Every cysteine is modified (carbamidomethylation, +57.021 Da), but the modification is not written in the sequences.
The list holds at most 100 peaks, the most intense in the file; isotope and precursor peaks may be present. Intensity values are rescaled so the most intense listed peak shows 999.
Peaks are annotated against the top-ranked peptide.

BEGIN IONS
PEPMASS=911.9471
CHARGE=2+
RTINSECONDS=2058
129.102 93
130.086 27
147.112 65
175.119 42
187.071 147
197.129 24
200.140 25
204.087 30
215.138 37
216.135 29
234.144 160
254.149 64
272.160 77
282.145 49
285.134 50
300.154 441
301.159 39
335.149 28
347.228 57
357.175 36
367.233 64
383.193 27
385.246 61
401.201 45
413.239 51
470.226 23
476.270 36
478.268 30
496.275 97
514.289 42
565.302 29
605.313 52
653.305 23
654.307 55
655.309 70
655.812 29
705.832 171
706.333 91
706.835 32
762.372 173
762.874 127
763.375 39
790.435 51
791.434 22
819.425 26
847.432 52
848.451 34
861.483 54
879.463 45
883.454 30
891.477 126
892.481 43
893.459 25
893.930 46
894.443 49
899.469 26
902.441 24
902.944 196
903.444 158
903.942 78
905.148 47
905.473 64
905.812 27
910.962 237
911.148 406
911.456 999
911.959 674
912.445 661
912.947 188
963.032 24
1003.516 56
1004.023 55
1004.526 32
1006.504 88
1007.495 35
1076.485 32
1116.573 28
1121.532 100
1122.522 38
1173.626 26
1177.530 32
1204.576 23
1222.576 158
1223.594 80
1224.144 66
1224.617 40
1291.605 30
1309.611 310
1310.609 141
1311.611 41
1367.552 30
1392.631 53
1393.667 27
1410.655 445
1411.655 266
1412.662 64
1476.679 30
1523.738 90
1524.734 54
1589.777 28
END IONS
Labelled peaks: 129.102 (y1-H2O), 130.086 (y1-NH3), 147.112 (y1), 187.071 (b2), 197.129 (IT-H2O internal), 215.138 (IT internal), 216.135 (y2-H2O), 234.144 (y2), 272.160 (a3), 282.145 (b3-H2O), 300.154 (b3), 301.159 (b3 13C), 347.228 (y3), 385.246 (a4), 413.239 (b4), 476.270 (y4), 496.275 (b5-H2O), 514.289 (b5), 605.313 (y5), 655.309 (y12++), 655.812 (y12++ 13C), 705.832 (y13++), 706.333 (y13++ 13C), 706.835 (y13++ 13C2), 762.372 (y14++), 762.874 (y14++ 13C), 763.375 (y14++ 13C2), 790.435 (y7), 791.434 (y7 13C), 847.432 (y16++), 891.477 (y8), 892.481 (y8 13C), 902.944 (prec-H2O++), 903.444 (prec-H2O++ 13C), 903.942 (prec-H2O++ 13C2), 1006.504 (y9), 1121.532 (y10), 1204.576 (y11-H2O), 1222.576 (y11), 1291.605 (y12-H2O), 1309.611 (y12), 1310.609 (y12 13C), 1311.611 (y12 13C2), 1410.655 (y13), 1411.655 (y13 13C), 1412.662 (y13 13C2), 1476.679 (b14), 1523.738 (y14), 1524.734 (y14 13C)
Putative peptide: EGIITSTDDTGKEEISK (prob. 0.99)
Mods: none | Elemental formula: C75H127N19O33 | Calculated mass: 1821.8844 Da | Precursor mass error: -2.6 ppm | Share of listed intensity explained: 50% | Backbone bonds with an ion: 15 of 16 | Protein: Heat shock protein 75 kDa, mitochondrial (A0A7M7Q761) | Position in protein: 455-471 | Organism: Nasonia vitripennis | Measured neutral mass: 1821.880 Da | Residues whose order the peaks leave open: G11-K12

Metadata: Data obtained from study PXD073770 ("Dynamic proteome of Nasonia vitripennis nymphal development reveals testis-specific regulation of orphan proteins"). The specimen is from Nasonia vitripennis. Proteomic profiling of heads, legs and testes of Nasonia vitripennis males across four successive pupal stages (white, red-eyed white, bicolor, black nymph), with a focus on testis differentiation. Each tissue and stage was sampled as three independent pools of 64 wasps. Enzyme used for proteolysis: trypsin. Instrument used: Q Exactive HF.